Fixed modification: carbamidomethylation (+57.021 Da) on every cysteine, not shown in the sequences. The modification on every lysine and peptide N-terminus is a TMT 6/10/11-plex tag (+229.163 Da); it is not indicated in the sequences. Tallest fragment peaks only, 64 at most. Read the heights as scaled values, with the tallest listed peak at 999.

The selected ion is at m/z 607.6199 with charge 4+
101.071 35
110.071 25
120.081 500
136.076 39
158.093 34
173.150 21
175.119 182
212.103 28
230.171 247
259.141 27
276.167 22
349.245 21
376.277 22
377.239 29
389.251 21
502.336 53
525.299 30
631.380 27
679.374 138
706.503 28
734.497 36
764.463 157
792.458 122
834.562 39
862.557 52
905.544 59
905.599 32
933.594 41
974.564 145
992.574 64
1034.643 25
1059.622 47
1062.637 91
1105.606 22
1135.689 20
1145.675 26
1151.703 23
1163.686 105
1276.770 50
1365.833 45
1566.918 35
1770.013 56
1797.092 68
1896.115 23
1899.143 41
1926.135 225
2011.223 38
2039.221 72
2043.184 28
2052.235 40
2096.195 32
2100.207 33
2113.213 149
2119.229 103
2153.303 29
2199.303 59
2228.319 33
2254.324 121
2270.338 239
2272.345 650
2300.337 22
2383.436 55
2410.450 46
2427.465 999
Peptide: FKQAETLYKEILTR, 0.99
Modified residues: only the fixed ones
Elemental formula: C104[13C]12H190N23[15N]3O29
Intensity explained: 55%
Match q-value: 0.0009
Protein match: Kinesin light chain 1 (KLC1, Q07866)
Protein's organism: Homo sapiens
Observed mass: 2426.450 Da
Interpreted peaks:
* 101.071 = Imm-Q
* 120.081 = Imm-F
* 136.076 = Imm-Y
* 158.093 = y1-NH3
* 175.119 = y1
* 230.171 = whole tag
* 259.141 = y2-NH3
* 276.167 = y2
* 349.245 = a1
* 377.239 = b1
* 389.251 = y3
* 502.336 = y4
* 631.380 = y5
* 706.503 = a2
* 734.497 = b2
* 834.562 = a3
* 862.557 = b3
* 905.599 = a4
* 933.594 = b4
* 1034.643 = a5
* 1062.637 = b5
* 1135.689 = a6
* 1145.675 = b6-H2O
* 1151.703 = y7
* 1163.686 = b6
* 1276.770 = b7
* 1365.833 = y9
* 1797.092 = b9
* 1926.135 = b10
* 2011.223 = a11
* 2039.221 = b11
* 2427.465 = precursor

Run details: Sample species: Homo sapiens. Sample conditions: strain: iPSC line with NKX2-1 GFP and SFTPC tdTomato reporters; material: iPSC-derived alveolar epithelial type 2 cells; genotype: doxycycline-inducible KRAS G12D in AAVS1; extract: whole proteome; tmt mix: doxycycline vs vehicle. Digestion protease: trypsin. Which instrument? Q Exactive HF-X. Fragment m/z values are singly charged equivalents where a charge could be assigned, and as recorded otherwise.